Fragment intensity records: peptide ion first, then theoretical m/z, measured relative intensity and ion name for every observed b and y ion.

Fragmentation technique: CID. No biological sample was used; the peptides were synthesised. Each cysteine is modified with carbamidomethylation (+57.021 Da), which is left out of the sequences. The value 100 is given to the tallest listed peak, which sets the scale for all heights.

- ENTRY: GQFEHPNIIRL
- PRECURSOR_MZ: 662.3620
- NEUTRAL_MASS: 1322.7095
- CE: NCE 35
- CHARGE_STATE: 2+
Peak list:
(725.47 : 100) <y6>
(599.26 : 51) <b5>
(569.82 : 34) <y9^2>
(862.53 : 33) <y7>
(596.81 : 22) <b10^2>
(431.77 : 13) <y7^2>
(991.57 : 10) <y8>
(401.29 : 8) <y3>
(1036.52 : 7) <b9>
(1138.64 : 7) <y9>
(288.20 : 6) <y2>
(923.44 : 6) <b8>
(333.16 : 5) <b3>
(514.37 : 5) <y4>
(628.41 : 5) <y5>
(462.20 : 4) <b4>
(496.29 : 3) <y8^2>
(633.85 : 3) <y10^2>
(363.24 : 2) <y6^2>
(405.68 : 2) <b7^2>
(810.35 : 2) <b7>
(696.31 : 1) <b6>

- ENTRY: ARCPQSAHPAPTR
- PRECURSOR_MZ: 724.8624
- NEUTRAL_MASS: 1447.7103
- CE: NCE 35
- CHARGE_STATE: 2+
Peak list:
(541.31 : 100) <y5>
(908.42 : 91) <b8>
(1061.55 : 85) <y10>
(1076.51 : 64) <b10>
(1221.58 : 44) <y11>
(678.37 : 40) <y6>
(373.22 : 24) <y3>
(538.76 : 24) <b10^2>
(836.44 : 21) <y8>
(771.36 : 20) <b7>
(749.41 : 18) <y7>
(454.71 : 17) <b8^2>
(611.29 : 16) <y11^2>
(388.18 : 15) <b3>
(531.28 : 13) <y10^2>
(689.34 : 12) <y12^2>
(228.15 : 11) <b2>
(613.29 : 9) <b5>
(637.81 : 9) <b12^2>
(700.32 : 9) <b6>
(444.26 : 7) <y4>
(1274.61 : 6) <b12>
(386.18 : 5) <b7^2>
(276.17 : 2) <y2>
(375.21 : 2) <y7^2>
(482.75 : 2) <y9^2>
(587.28 : 2) <b11^2>
(1005.47 : 2) <b9>
(339.69 : 1) <y6^2>
(964.50 : 1) <y9>

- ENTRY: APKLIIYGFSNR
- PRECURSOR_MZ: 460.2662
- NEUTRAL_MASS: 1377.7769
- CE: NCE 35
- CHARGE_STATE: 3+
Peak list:
(372.18 : 100) <y6^2>
(580.28 : 89) <y5>
(636.44 : 69) <b6>
(400.26 : 68) <b7^2>
(523.36 : 63) <b5>
(376.19 : 41) <y3>
(428.77 : 33) <b8^2>
(743.35 : 32) <y6>
(502.30 : 19) <b9^2>
(290.65 : 18) <y5^2>
(799.51 : 18) <b7>
(318.73 : 17) <b6^2>
(262.18 : 14) <b5^2>
(856.43 : 8) <y7>
(289.16 : 6) <y2>
(545.82 : 6) <b10^2>
(205.64 : 4) <b4^2>
(605.85 : 3) <y10^2>
(297.19 : 1) <b3>
(654.38 : 1) <y11^2>

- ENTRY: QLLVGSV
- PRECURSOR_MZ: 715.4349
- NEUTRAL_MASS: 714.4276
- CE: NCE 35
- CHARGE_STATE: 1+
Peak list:
(598.36 : 100) <b6>
(355.23 : 95) <b3>
(511.32 : 71) <b5>
(454.30 : 60) <b4>
(474.29 : 50) <y5>
(361.21 : 33) <y4>
(587.38 : 27) <y6>
(242.15 : 17) <b2>
(262.14 : 15) <y3>

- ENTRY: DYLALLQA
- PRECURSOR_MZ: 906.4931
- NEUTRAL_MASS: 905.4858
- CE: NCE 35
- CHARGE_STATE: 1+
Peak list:
(689.39 : 100) <b6>
(817.45 : 41) <b7>
(576.30 : 35) <b5>
(463.22 : 9) <b4>
(392.18 : 3) <b3>
(444.28 : 2) <y4>
(515.32 : 2) <y5>
(628.40 : 2) <y6>
(279.10 : 1) <b2>

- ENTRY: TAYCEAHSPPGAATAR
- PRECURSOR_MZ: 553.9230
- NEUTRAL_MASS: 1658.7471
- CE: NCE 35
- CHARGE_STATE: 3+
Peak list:
(744.34 : 100) <y14^2>
(662.81 : 22) <y13^2>
(643.35 : 12) <y7>
(370.71 : 11) <y8^2>
(518.27 : 5) <y11^2>
(173.09 : 4) <b2>
(509.21 : 4) <b9^2>
(582.79 : 4) <y12^2>
(779.86 : 4) <y15^2>
(920.36 : 4) <b8>
(418.24 : 3) <y4>
(546.30 : 3) <y6>
(740.40 : 3) <y8>
(322.18 : 2) <y7^2>
(336.16 : 2) <b3>
(414.22 : 2) <y9^2>
(460.68 : 2) <b8^2>
(482.75 : 2) <y10^2>
(489.28 : 2) <y5>
(621.76 : 2) <b12^2>
(586.25 : 1) <b11^2>
(625.23 : 1) <b5>
(827.44 : 1) <y9>

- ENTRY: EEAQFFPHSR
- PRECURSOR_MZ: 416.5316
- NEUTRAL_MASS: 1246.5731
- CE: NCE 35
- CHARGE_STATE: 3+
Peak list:
(395.70 : 100) <y6^2>
(322.17 : 62) <y5^2>
(495.25 : 14) <y8^2>
(459.73 : 12) <y7^2>
(200.11 : 9) <y3^2>
(605.26 : 7) <b5>
(248.63 : 4) <y4^2>
(399.21 : 4) <y3>
(496.26 : 3) <y4>
(262.15 : 2) <y2>
(559.77 : 2) <y9^2>
(493.72 : 1) <b8^2>
(643.33 : 1) <y5>

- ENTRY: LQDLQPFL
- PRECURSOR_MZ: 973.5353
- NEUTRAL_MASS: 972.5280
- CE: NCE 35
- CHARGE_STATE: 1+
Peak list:
(598.32 : 100) <b5>
(470.26 : 32) <b4>
(842.44 : 31) <b7>
(357.18 : 30) <b3>
(504.28 : 10) <y4>
(376.22 : 9) <y3>
(695.37 : 5) <b6>
(732.39 : 3) <y6>
(860.45 : 2) <y7>
(279.17 : 1) <y2>
(617.37 : 1) <y5>

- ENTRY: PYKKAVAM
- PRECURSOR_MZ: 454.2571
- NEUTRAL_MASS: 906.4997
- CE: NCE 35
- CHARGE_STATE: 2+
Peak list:
(379.73 : 100) <b7^2>
(647.39 : 71) <y6>
(687.42 : 36) <b6>
(389.22 : 29) <b3>
(221.10 : 21) <y2>
(261.12 : 21) <b2>
(519.30 : 21) <y5>
(810.45 : 21) <y7>
(344.21 : 14) <b6^2>
(405.73 : 14) <y7^2>
(758.46 : 14) <b7>
(150.06 : 7) <y1>